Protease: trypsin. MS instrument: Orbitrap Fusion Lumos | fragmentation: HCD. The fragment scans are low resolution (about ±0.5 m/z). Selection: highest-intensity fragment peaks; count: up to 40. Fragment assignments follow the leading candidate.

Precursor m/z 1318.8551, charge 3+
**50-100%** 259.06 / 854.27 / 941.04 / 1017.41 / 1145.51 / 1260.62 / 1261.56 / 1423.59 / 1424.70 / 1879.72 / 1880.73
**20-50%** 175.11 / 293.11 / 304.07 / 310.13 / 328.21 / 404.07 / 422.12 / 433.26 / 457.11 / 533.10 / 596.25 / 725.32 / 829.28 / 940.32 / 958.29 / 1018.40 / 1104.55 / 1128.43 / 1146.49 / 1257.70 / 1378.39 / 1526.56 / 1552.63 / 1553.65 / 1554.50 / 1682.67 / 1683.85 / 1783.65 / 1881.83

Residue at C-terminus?
Arginine, R.

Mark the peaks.
y14 13C = 1880.73, y9 = 1260.62, y14 = 1879.72, b2 = 259.06, y10 = 1423.59, y9 13C = 1261.56, y7 = 1017.41, y8 = 1145.51, y6 = 854.27, y5 = 725.32, b3 = 422.12, y14++ or b7-H2O = 940.32, y11 = 1552.63, y7 13C = 1018.40, y8 13C = 1146.49, y4 = 596.25, y11 13C = 1553.65, y3 = 433.26, b3-H2O = 404.07, b7 = 958.29, y2 = 304.07, y1 = 175.11, y8-NH3 or b17-H2O++ = 1128.43, b19-H2O++ = 1257.70, b13 = 1783.65, b4-H2O = 533.10, b10 = 1378.39

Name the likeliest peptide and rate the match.
EEYEEYDYKEFEEYEPTEEYDQYEEYEER [very strong]

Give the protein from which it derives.
Titin (TTN, Q8WZ42), residues 10673 to 10701.

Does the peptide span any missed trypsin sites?
Yes; the enzyme missed 1, after K9.